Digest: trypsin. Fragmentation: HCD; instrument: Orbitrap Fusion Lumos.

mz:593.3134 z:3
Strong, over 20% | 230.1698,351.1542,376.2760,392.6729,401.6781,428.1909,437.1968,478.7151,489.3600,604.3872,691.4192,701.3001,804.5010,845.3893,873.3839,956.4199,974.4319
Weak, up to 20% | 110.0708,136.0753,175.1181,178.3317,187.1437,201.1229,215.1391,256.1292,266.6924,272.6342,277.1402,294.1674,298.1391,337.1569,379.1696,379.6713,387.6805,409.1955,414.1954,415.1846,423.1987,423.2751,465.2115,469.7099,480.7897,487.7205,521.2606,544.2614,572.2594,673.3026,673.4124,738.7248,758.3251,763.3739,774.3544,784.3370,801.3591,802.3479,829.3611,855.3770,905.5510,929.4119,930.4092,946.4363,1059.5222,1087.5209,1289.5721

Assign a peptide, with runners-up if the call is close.
HRDYETATLSDIK[TMT6plex] (secure, 99%)

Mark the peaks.
y1 = 376.2760; y2 = 489.3600; y3 = 604.3872; y4 = 691.4192; y5 = 804.5010; y6 = 905.5510; b2 = 294.1674; b3 = 409.1955; b4 = 572.2594; b5 = 701.3001; b5 2+ = 351.1542; b6 = 802.3479; b6 2+ = 401.6781; b7 = 873.3839; b7 2+ = 437.1968; b8 = 974.4319; b8 2+ = 487.7205; b9 = 1087.5209; b9 2+ = 544.2614; b11 = 1289.5721; y4-H2O = 673.4124; b2-NH3 = 277.1402; b6-H2O = 784.3370; b6-H2O 2+ = 392.6729; b7-H2O = 855.3770; b7-H2O 2+ = 428.1909; b8-H2O = 956.4199; b8-H2O 2+ = 478.7151; a5 = 673.3026; a6 = 774.3544; a7 = 845.3893; a8 = 946.4363; a9 = 1059.5222; int TL-CO = 187.1437; int LS = 201.1229; int TL = 215.1391; H immonium = 110.0708; Y immonium = 136.0753; tag ion = 230.1698

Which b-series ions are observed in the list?
b2, b3, b4, b5, b6, b7, b8, b9 and b11.

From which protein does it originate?
Alpha-actinin-4 (ACTN4, O43707), residues 438 to 450.

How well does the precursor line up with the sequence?
By calculation the m/z is 593.3142, which means an error of -1.4 ppm.

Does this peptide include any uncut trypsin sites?
Yes, 1: after R2.